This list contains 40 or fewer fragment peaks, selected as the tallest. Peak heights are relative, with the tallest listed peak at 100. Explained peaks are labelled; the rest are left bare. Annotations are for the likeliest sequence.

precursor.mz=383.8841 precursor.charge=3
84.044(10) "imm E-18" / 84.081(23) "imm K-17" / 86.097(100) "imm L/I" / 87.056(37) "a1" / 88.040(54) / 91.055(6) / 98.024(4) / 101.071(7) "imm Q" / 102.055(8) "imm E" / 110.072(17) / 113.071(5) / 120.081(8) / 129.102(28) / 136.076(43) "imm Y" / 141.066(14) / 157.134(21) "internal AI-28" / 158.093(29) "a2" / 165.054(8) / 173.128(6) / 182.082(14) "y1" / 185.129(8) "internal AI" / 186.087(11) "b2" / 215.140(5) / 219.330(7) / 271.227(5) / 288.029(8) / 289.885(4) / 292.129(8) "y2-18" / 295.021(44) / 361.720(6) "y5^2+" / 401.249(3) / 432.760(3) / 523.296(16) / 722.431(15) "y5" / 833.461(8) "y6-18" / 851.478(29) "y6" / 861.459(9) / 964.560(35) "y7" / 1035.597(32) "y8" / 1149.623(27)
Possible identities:
1) NAIEKRKQY (0.99)
Molecular formula: C50H84N16O15 | Error: +0.2 ppm | Share of listed intensity explained: 61% | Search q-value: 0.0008 | Source protein: EEF1A lysine methyltransferase 2 (EEF1AKMT2, Q5JPI9) | Observed mass: 1148.630 Da

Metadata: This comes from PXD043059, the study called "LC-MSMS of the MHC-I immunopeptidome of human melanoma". Organism of origin: Homo sapiens. Sample conditions: extract: MHC class I immunoprecipitated peptides. Digestion protocol: none (no protease). The instrument used was orbitrap.